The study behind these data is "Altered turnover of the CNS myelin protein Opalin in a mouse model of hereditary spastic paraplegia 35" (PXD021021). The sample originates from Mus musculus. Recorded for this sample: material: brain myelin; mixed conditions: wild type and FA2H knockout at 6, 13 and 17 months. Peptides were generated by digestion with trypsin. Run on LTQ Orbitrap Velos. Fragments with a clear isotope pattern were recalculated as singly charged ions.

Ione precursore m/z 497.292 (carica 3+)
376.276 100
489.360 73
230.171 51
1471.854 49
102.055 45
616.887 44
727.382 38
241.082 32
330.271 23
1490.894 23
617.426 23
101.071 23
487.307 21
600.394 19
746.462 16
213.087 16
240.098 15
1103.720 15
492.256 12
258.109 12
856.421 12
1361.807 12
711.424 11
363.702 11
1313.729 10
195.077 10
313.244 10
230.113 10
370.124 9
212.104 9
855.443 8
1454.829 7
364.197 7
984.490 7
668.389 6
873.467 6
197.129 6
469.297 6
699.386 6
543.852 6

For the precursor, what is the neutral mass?
It is 1488.854 Da, since (m/z − 1.00728) × 3 gives that value.

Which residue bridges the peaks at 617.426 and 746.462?
For a gap of 129.036, the match is glutamate (E), with residue mass 129.043.

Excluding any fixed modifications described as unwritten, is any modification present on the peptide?
Yes, modified as follows: a TMT 6/10/11-plex tag on K4 and a TMT 6/10/11-plex tag on K8.

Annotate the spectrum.
y1 (376.28), y2 (489.36), intact tag (230.17), E immonium (102.06), y6++ (616.89), b4-NH3 (727.38), b2-NH3 (241.08), y3 (617.43), a1 (101.07), int EK(tmt) (487.31), y3-NH3 (600.39), y4 (746.46), b2-H2O (240.10), y5 (1103.72), b6-H2O++ (492.26), b2 (258.11), b5-NH3 (856.42), y7 (1361.81), b4-H2O++ (363.70), a2 (230.11), b3-NH3 (370.12), b5-H2O (855.44), b4-NH3++ (364.20), b6-NH3 (984.49), int EK(tmt)-H2O (469.30), y5-NH3++ (543.85)

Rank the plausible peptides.
* QEEK(tmt)EQIK(tmt) - very strong, 99%

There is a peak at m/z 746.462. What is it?
The signal at m/z 746.462 corresponds to y4, namely the last 4 residues (EQIK), charge 1+.

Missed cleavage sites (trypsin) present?
Number missed: 1, directly after K4.